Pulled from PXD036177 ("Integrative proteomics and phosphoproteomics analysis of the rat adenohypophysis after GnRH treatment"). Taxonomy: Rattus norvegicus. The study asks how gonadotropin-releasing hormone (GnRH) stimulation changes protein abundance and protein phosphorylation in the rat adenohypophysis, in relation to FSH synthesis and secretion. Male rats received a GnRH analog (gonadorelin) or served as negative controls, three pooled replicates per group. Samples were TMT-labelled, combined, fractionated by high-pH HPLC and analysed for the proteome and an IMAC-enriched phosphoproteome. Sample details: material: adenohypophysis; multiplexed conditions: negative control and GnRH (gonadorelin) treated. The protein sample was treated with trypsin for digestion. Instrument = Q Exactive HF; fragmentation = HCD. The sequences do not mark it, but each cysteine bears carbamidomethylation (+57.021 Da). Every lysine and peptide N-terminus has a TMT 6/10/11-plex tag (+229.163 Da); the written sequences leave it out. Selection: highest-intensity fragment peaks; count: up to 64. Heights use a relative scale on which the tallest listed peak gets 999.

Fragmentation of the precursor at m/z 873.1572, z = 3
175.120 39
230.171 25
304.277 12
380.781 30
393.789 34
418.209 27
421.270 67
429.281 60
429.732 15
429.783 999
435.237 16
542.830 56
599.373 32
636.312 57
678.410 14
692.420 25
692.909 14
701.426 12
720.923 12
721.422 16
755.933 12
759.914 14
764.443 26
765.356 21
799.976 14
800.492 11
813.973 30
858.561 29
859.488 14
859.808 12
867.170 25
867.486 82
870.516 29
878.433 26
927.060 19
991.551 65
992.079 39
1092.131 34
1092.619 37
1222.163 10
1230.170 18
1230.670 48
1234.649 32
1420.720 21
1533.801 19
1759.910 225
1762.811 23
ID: RKDPELWGSVLLESNPYR (near certain)
Modified residues: only the fixed ones
Elemental formula: C113[13C]8H191N29[15N]2O33
Precursor error: +2.6 ppm
Explained intensity: 80%
Backbone bonds with an ion: 12 of 17
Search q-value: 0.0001
Organism: Rattus norvegicus
Precursor neutral mass: 2616.450 Da
Stretches of unproven order: R1-D3, P4-E5, S14-N15, P16-Y17
Annotated peaks: 175.120 = y1 | 435.237 = y3 | 636.312 = y5 | 765.356 = y6 | 878.433 = y7 | 1234.649 = y11 | 1420.720 = y12 | 1533.801 = y13 | 1759.910 = y15 | 858.561 = b3 | 429.783 = b3²⁺ | 542.830 = b5²⁺ | 599.373 = b6²⁺ | 692.420 = b7²⁺ | 720.923 = b8²⁺ | 764.443 = b9²⁺ | 813.973 = b10²⁺ | 870.516 = b11²⁺ | 927.060 = b12²⁺ | 1092.131 = b15²⁺ | 1222.163 = b17²⁺ | 418.209 = y3-NH3 | 421.270 = b3-NH3²⁺ | 755.933 = b9-NH3²⁺ | 867.486 = p-NH3³⁺ | 230.171 = whole tag | 721.422 = b8²⁺ 13C